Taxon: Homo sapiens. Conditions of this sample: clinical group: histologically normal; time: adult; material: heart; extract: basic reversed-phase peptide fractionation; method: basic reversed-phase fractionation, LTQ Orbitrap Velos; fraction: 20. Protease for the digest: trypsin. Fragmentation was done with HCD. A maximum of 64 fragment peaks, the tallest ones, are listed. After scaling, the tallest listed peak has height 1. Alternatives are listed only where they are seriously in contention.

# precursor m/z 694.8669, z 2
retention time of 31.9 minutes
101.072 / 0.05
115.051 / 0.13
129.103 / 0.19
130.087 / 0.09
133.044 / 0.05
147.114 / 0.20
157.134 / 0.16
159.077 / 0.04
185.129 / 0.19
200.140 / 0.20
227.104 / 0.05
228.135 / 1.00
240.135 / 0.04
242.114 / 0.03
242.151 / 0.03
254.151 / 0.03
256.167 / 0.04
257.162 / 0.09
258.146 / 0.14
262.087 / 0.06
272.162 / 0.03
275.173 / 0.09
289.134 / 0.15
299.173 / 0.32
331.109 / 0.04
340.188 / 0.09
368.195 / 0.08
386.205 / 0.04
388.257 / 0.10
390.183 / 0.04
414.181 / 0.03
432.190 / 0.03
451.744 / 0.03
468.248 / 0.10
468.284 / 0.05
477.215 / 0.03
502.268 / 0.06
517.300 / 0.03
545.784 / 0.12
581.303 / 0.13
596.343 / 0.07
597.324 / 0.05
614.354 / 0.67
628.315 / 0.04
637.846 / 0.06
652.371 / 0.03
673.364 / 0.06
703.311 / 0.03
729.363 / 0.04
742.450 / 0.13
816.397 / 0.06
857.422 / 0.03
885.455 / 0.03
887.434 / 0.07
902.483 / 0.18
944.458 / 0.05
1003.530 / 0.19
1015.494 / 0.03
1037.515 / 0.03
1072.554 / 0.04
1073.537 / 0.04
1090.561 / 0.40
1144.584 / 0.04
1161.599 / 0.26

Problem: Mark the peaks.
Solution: 147.114 is y1 +K | 275.173 is y2 +Q | 388.257 is y3 +L | 517.300 is y4 +E | 614.354 is y5 +P | 742.450 is y6 +K | 902.483 is y7 +C[Carbamidomethyl] | 451.744 is y7²⁺ | 1003.530 is y8 +T | 502.268 is y8²⁺ | 1090.561 is y9 +S | 545.784 is y9²⁺ | 1161.599 is y10 +A | 581.303 is y10²⁺ | 637.846 is y11²⁺ +L | 115.051 is b1 +[Carbamyl]-A | 228.135 is b2 +L | 299.173 is b3 +A | 386.205 is b4 +S | 129.103 is y1-H2O | 130.087 is y1-NH3 | 257.162 is y2-H2O | 258.146 is y2-NH3 | 596.343 is y5-H2O | 597.324 is y5-NH3 | 885.455 is y7-NH3 | 1072.554 is y9-H2O | 1073.537 is y9-NH3 | 368.195 is b4-H2O | 200.140 is a2 | 157.134 is internal-LA-CO | 159.077 is internal-AS | 185.129 is internal-LA | 227.104 is internal-PE | 242.151 is internal-LQ | 254.151 is internal-LAS-H2O | 262.087 is internal-TC[Carbamidomethyl] | 272.162 is internal-LAS | 289.134 is internal-C[Carbamidomethyl]K | 340.188 is internal-PEL | 390.183 is internal-TC[Carbamidomethyl]K | 468.248 is internal-PELQ | 468.284 is internal-KPEL | 477.215 is internal-STC[Carbamidomethyl]K | 101.072 is imm(Q) | 133.044 is imm(C(cam))

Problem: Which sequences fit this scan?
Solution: [Carbamyl]-ALASTC[Carbamidomethyl]KPELQK
Assignment confidence: secure
Other contenders: nothing close

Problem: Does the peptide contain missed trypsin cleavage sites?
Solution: Zero missed sites.

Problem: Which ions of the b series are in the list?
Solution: b1, b2, b3 and b4.

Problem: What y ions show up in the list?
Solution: y1, y2, y3, y4, y5, y6, y7, y8, y9, y10 and y11.